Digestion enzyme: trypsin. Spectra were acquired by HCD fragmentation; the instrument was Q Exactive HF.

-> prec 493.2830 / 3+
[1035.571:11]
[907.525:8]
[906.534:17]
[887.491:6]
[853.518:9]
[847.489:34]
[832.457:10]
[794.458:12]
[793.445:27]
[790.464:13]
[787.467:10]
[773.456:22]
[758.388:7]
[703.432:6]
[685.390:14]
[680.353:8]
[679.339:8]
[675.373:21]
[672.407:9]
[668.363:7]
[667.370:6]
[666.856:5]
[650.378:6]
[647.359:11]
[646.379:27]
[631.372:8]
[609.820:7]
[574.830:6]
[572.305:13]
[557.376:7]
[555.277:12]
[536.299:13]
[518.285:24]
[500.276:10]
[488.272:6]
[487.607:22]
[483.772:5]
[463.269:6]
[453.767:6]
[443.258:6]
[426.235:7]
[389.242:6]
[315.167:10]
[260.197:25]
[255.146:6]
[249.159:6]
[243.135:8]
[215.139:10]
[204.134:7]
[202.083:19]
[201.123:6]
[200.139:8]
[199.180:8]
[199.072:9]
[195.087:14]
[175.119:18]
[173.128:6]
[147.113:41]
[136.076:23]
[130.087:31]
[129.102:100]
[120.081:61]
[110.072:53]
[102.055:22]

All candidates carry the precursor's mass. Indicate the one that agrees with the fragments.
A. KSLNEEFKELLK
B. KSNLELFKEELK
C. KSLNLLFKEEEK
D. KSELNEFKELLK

KSNLELFKEELK, listed as B.

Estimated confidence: 99%
Fragment assignments: 147.113 y1+; 260.197 y2+; 389.242 y3+; 518.285 y4+; 646.379 y5+; 793.445 y6+; 906.534 y7+; 453.767 y7++; 1035.571 y8+; 574.830 y9++; 675.373 y11++; 443.258 b4+; 572.305 b5+; 685.390 b6+; 832.457 b7+; 609.820 b10++; 129.102 y1-H2O+; 130.087 y1-NH3+; 500.276 y4-H2O+; 666.856 y11-NH3++; 426.235 b4-NH3+; 555.277 b5-NH3+; 667.370 b6-H2O+; 668.363 b6-NH3+; 536.299 b9-H2O++; 487.607 parent-NH3+++; 202.083 internal-SN; 215.139 internal-LE-CO; 243.135 internal-LE; 315.167 internal-SNL; 102.055 imm. E; 120.081 imm. F